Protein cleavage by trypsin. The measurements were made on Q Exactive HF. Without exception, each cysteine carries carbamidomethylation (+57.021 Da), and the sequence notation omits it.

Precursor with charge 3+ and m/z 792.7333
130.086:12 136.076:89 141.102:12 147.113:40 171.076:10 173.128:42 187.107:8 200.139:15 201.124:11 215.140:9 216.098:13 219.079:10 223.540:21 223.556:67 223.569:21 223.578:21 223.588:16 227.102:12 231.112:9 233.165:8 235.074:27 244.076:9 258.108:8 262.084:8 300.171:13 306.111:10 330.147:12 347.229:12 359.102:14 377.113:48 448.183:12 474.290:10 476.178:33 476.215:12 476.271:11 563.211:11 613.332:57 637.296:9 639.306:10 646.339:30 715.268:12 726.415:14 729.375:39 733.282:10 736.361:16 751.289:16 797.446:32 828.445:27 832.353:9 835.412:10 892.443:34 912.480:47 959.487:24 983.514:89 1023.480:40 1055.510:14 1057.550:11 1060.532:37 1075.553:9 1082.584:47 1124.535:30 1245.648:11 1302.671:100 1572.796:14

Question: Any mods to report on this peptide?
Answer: Yes, it carries oxidation on M3.

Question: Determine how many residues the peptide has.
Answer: Length: 23 residues.

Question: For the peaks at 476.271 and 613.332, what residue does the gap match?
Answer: Between the peaks lies a gap of 137.061, matching histidine (H), for which the residue mass is 137.059.

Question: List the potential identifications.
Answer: ISM(ox)AGLNTGNVGYVADAIHEVTK [0.99]

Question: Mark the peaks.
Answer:
  1302.671 y12
  983.514 y9
  136.076 imm Y
  613.332 y5
  1082.584 y10
  912.480 y8
  173.128 a2
  147.113 y1
  797.446 y7
  235.074 int(SM(ox))
  726.415 y6
  1572.796 y15
  216.098 int(NT)
  330.147 b3-H2O
  130.086 y1-NH3
  476.215 b5
  347.229 y3
  476.271 y4
  201.124 b2
  1245.648 y11
  219.079 int(M(ox)A)
  306.111 int(SM(ox)A)
  258.108 int(ADA)

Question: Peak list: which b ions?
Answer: b2 and b5.

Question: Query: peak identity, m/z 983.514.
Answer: m/z 983.514 represents y9, namely the last 9 residues (ADAIHEVTK), charge 1+.